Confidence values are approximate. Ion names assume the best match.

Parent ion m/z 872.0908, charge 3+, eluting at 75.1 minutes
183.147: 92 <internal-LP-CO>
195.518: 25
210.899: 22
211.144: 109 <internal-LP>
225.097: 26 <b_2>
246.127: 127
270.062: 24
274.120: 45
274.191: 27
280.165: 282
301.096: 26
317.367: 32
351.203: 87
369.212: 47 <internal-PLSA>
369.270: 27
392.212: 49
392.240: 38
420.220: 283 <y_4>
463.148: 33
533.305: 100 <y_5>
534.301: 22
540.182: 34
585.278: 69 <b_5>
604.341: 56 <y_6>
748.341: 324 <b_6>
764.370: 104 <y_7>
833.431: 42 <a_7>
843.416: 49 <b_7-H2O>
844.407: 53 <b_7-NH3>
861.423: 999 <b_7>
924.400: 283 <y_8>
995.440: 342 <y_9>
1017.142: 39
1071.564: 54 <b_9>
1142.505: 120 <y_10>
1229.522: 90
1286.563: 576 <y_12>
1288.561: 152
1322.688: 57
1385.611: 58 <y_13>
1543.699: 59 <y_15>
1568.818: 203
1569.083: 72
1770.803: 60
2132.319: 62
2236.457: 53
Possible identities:
1. HSVFNYLPLSAVGSFAC(cam)C(cam)AIGSTR 0.99
Modified residues: carbamidomethylation on C17 and carbamidomethylation on C18 | Formula: C115H176N32O34S2 | Monoisotopic mass: 2613.2468 Da | Mass error: +1.4 ppm | Explained intensity: 70% | Bond coverage: 14 of 23 | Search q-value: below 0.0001 | Protein's organism: Schistosoma mansoni | Neutral mass: 2613.251 Da | Order not fixed by the main ion series: H1-S2, V3-N5, P8-L9, S10-A11, G13-S14, G21-R24

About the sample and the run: The sample analysed here came from Schistosoma mansoni. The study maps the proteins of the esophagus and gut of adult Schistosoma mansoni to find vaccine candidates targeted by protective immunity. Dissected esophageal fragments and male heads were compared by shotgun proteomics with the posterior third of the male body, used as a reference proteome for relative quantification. Adult worms perfused from mice at 45 days, fixed in RNAlater, microdissected; sonicated, RapiGest denaturation, reduction/alkylation, trypsin digestion; nano-LC-MS/MS DDA on Q Exactive HF, Orbitrap Fusion (CID/HCD) or Q Exactive (geLC). Sample conditions: material: esophageal fragment; time: adult, 45 days after mouse infection. The proteins were cleaved with trypsin.